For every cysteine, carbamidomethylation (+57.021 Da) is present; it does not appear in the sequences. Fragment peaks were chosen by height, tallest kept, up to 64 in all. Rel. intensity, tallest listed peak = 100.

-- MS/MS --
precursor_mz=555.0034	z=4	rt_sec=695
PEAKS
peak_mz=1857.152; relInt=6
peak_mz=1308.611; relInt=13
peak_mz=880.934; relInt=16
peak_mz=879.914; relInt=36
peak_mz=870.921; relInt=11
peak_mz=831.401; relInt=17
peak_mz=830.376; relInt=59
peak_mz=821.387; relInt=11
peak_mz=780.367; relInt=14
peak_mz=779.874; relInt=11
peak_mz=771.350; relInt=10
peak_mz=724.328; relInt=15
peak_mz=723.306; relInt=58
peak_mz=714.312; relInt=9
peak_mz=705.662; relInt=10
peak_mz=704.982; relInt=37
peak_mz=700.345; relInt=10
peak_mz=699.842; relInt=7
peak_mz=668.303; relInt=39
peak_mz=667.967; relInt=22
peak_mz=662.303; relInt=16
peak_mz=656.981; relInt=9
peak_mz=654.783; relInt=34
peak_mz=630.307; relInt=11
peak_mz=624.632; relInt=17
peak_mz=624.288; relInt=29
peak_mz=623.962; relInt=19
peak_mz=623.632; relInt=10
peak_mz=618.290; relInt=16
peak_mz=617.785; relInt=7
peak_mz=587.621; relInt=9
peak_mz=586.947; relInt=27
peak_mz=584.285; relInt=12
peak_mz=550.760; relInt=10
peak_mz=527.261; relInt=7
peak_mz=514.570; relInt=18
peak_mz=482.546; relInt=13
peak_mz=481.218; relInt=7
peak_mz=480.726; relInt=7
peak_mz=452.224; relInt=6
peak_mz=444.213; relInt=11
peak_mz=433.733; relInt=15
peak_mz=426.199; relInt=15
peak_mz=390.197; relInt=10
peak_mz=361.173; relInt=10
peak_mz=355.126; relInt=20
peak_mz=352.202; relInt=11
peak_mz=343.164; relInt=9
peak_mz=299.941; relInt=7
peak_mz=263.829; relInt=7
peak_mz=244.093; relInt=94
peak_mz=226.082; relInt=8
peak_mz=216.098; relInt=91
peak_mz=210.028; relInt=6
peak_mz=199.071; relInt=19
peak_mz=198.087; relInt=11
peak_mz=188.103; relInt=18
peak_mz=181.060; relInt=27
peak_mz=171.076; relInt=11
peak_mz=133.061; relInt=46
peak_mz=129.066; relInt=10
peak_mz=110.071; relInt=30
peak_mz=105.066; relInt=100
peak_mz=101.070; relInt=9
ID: SQN(+0.98)QVTIHSQDQEHGHKEN [0.50]; else SQNQ(+0.98)VTIHSQDQEHGHKEN [0.35]; else SQNQVTIHSQDQEHGHKEN as its M+1 isotope [0.15]
Protein's organism: Homo sapiens
Fragment matches (top candidate): [(244.093, "y2-H2O"), (216.098, "b2"), (830.376, "y14++"), (723.306, "y12++"), (133.061, "y1"), (668.303, "y17+++ 13C"), (879.914, "y15++"), (654.783, "y11++"), (110.071, "immonium H"), (586.947, "y15+++"), (667.967, "y17+++"), (199.071, "b2-NH3"), (188.103, "a2"), (482.546, "y12+++"), (584.285, "y5"), (821.387, "y14-H2O++"), (444.213, "N(+0.98)QVT internal"), (870.921, "y15-H2O++"), (198.087, "b2-H2O"), (361.173, "y6++"), (771.350, "y13-NH3++"), (390.197, "y3"), (343.164, "N(+0.98)QV internal"), (101.070, "immonium Q"), (714.312, "y12-H2O++"), (481.218, "y8-NH3++"), (527.261, "y4"), (480.726, "y8-H2O++"), (452.224, "GHKE internal")]

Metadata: Sample: Homo sapiens. Fragmentation technique: HCD.